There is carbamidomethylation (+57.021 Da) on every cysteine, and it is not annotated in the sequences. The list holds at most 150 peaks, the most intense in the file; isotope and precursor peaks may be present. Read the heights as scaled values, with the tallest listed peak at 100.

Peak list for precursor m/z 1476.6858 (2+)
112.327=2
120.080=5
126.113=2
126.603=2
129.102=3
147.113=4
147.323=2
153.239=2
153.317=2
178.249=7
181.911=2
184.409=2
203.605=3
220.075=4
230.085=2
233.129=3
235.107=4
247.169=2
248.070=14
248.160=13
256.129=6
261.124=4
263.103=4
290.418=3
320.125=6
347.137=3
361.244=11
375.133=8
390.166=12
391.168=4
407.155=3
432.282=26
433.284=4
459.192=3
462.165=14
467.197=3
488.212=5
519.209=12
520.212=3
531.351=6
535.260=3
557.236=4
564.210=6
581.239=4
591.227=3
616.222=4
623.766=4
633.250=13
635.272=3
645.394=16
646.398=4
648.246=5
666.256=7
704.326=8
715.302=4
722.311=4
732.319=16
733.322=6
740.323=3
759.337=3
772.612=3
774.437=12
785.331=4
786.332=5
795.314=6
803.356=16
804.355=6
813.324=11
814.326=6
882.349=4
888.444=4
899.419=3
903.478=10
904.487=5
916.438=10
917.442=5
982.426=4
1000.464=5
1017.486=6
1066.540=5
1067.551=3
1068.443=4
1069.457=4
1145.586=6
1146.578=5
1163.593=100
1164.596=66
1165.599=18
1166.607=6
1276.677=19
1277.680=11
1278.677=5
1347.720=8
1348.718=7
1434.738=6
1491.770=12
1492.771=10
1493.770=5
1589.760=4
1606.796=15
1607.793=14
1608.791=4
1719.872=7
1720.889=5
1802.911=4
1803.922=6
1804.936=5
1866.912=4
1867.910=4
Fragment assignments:
y1	147.113
y2	248.160
y3	361.244
y4	432.282
y5	531.351
y6	645.394
y7	774.437
y8	903.478
y9	1066.540
y10	1163.593
y11	1276.677
y12	1347.720
y13	1434.738
y14	1491.770
y15	1606.796
y16	1719.872
y17	1866.912
b2	248.070
b3	347.137
b4	462.165
b6	666.256
b7	813.324
y1-H2O	129.102
y10-H2O	1145.586
y15-NH3	1589.760
y17-CH4SO	1802.911
b5-H2O	591.227
b6-H2O	648.246
b7-H2O	795.314
b8-H2O	882.349
b10-H2O	1068.443
a2	220.075
a7	785.331
internal PY-CO	233.129
internal FS	235.107
internal PY	261.124
internal DF	263.103
internal DFG	320.125
internal CVD	375.133
internal PYE	390.166
internal PYEE	519.209
internal PYEEN	633.250
internal PYEENV	732.319
F immonium	120.080
internal PYE iso1	391.168
y4 iso1	433.284
internal PYEE iso1	520.212
y6 iso1	646.398
internal PYEENV iso1	733.322
b7 iso1	814.326
y8 iso1	904.487
y9 iso1	1067.551
y10 iso1	1164.596
y10 iso2	1165.599
y10 iso3	1166.607
y11 iso1	1277.680
y11 iso2	1278.677
y12 iso1	1348.718
y14 iso1	1492.771
y14 iso2	1493.770
y15 iso1	1607.793
y15 iso2	1608.791
y16 iso1	1720.889
y17-CH4SO iso1	1803.922
y17-CH4SO iso2	1804.936
y17 iso1	1867.910
First choice: SCVDFGFSSVM[+15.9949]IDGSALPYEENVALTK
Match confidence: very high, 99%
Close rivals: none
Modifications: oxidation on M11 | Backbone bonds with an ion: 22 of 26 | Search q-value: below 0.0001 | Organism: Prevotella intermedia

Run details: The biological material was derived from Prevotella intermedia ATCC 25611 = DSM 20706. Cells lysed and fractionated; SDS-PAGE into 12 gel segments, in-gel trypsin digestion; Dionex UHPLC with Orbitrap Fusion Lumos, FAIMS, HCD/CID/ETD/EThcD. Sample conditions: strain: ATCC 25611. Peptides were generated by digestion with trypsin. Data were collected on Orbitrap Fusion Lumos.